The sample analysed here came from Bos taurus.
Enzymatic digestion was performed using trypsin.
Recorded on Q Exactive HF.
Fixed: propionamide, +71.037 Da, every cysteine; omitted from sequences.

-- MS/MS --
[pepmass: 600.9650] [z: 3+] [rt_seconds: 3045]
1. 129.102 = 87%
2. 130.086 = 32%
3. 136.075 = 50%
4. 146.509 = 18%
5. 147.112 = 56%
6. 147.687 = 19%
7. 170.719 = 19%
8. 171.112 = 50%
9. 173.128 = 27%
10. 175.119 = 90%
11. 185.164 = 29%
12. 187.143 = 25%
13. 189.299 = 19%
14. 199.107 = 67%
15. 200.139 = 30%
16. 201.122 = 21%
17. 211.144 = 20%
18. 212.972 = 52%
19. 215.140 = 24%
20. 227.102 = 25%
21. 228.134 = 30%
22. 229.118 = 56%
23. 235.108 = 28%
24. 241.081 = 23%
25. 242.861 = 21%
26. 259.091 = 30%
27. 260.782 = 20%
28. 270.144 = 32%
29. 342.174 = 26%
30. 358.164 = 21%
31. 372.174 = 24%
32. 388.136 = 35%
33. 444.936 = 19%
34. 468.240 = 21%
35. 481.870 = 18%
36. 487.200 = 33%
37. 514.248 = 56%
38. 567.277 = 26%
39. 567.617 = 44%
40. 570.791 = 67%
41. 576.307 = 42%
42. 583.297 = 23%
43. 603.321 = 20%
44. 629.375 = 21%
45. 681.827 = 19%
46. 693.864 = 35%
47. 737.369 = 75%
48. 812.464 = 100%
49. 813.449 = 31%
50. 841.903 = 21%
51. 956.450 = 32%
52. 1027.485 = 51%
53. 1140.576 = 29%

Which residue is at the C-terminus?
R (arginine).

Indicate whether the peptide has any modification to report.
No reportable modification.

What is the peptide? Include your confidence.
{"TPESFVLANEHNTSVR": "firm"}

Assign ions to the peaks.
{"y1": 175.12, "y5": 576.31, "y8": 956.45, "y9": 1027.49, "y9(2+)": 514.25, "y10": 1140.58, "y10(2+)": 570.79, "y12(2+)": 693.86, "y13(2+)": 737.37, "b2": 199.11, "y15-NH3(2+)": 841.90, "a2": 171.11}

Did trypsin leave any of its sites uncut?
It has none.